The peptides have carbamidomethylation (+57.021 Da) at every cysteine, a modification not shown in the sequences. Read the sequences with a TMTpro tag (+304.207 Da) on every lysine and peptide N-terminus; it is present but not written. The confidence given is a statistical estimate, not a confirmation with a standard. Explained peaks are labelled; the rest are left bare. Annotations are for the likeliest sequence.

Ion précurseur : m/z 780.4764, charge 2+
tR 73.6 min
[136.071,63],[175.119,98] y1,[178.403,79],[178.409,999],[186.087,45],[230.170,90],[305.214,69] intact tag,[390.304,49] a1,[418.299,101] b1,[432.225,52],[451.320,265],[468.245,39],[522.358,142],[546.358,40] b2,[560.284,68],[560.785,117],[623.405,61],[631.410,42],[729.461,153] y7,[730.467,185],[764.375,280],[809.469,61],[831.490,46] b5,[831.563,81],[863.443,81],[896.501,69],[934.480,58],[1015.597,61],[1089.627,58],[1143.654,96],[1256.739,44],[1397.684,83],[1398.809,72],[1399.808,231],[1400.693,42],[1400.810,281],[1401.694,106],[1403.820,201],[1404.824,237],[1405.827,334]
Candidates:
1) LQAVDSGLIALR (0.90)
Mods: only the fixed ones
Monoisotopic mass: 1558.9367 Da
Share of listed intensity explained: 11%
Bond coverage: 4 of 11
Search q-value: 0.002
Protein: Structural maintenance of chromosomes protein 5 (SMC5, Q8IY18)
Organism: Homo sapiens
Precursor neutral mass: 1558.938 Da
Stretches of unproven order: A3-D5, S6-L11

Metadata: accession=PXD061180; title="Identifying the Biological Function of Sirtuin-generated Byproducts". Taxonomy: Homo sapiens. Experimental condition: strain: HCT116; material: cell lysate; extract: soluble fraction after 48-58 °C heat gradient; multiplexed treatments: water control, O-acetyl-ADP-ribose, ADP-ribose, nicotinamide, NAD, AMP (1 mM each). Proteolysis was carried out with trypsin. Fragment spectra were generated by HCD and measured on Orbitrap Fusion Lumos.